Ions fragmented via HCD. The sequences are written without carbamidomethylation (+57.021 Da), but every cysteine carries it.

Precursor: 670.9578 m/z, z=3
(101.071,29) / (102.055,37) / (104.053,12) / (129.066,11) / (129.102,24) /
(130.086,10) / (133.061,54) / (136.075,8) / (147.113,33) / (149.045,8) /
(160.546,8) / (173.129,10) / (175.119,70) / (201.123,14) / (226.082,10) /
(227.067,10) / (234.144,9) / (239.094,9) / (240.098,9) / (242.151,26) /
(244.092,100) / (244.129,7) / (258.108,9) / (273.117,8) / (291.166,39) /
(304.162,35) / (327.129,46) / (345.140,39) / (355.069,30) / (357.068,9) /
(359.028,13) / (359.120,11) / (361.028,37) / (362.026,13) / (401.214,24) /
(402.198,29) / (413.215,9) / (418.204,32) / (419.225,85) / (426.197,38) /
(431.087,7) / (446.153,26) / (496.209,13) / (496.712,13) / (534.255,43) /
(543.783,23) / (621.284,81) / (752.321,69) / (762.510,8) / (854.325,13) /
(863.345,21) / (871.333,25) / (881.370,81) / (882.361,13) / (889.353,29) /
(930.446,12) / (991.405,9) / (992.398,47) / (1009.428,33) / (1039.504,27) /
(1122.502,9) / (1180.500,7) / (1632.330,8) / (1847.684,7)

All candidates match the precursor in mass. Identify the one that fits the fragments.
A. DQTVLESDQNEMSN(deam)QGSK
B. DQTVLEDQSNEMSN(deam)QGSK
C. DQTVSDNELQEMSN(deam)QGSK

C - DQTVSDNELQEMSN(deam)QGSK. Match counts for b and y ions: 10 for A, 10 for B and 13 for C.

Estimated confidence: very high, 99%
Annotation:
m/z 101.071: imm Q
m/z 102.055: imm E
m/z 104.053: imm M
m/z 129.102: y_1-H2O
m/z 130.086: y_1-NH3
m/z 147.113: y_1
m/z 173.129: int TV-CO
m/z 201.123: int TV
m/z 226.082: b_2-H2O
m/z 227.067: b_2-NH3
m/z 234.144: y_2
m/z 240.098: int QE-H2O
m/z 242.151: int LQ
m/z 244.092: b_2
m/z 258.108: int QE
m/z 273.117: int QGS
m/z 291.166: y_3
m/z 327.129: b_3-H2O
m/z 345.140: b_3
m/z 359.120: int DNE
m/z 401.214: y_4-H2O
m/z 402.198: y_4-NH3
m/z 419.225: y_4
m/z 426.197: b_4-H2O
m/z 446.153: int SDNE
m/z 496.209: y_9-H2O^2
m/z 496.712: y_9-H2O^2 iso1
m/z 534.255: y_5
m/z 621.284: y_6
m/z 752.321: y_7
m/z 881.370: y_8
m/z 889.353: b_8
m/z 991.405: y_9-H2O
m/z 992.398: y_9-NH3
m/z 1009.428: y_9
m/z 1122.502: y_10